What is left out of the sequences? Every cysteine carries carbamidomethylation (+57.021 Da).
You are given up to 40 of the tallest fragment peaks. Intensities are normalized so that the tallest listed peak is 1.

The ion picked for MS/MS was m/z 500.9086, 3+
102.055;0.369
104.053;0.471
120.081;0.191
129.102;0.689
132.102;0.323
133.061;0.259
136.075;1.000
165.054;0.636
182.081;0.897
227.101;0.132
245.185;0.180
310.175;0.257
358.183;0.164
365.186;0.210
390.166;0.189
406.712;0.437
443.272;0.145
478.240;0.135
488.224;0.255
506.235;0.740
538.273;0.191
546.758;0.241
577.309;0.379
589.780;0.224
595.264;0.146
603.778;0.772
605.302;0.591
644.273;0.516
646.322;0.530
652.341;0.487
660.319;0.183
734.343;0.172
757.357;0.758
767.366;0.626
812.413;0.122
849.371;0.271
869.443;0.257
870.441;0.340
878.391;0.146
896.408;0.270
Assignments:
mz,ion
102.055,Imm-E
120.081,Imm-F
136.075,Imm-Y
182.081,y1
358.183,internal SRN
478.240,a4
488.224,b4-H2O
506.235,b4
546.758,b9^2
577.309,a5
595.264,b10-NH3^2
603.778,b10^2
605.302,b5
652.341,y5
660.319,b11^2
734.343,b6
767.366,y6
849.371,b7
878.391,y7-H2O
896.408,y7
Top candidate: DRFSVEDSRNLY
Reliability: near certain
Could also be: -
PTMs: none
Calculated monoisotopic mass: 1499.7005 Da
Error: +2.3 ppm
Intensity explained: 54%
Taxon: Homo sapiens
Stretches of unproven order: D1-S4, S8-R9

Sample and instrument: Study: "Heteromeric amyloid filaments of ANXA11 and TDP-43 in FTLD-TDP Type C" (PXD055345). The sample originates from Homo sapiens. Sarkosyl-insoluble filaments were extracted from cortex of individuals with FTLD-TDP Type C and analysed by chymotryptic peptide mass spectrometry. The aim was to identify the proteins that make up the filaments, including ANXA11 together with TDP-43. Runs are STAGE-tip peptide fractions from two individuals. Sample details: material: prefrontal cortex, sarkosyl-insoluble filament extract; clinical group: FTLD-TDP type C; extract: sarkosyl-insoluble, chymotrypsin digest; fraction: 2. Proteolytic enzyme: chymotrypsin. MS/MS on Q Exactive Plus, fragmentation by HCD.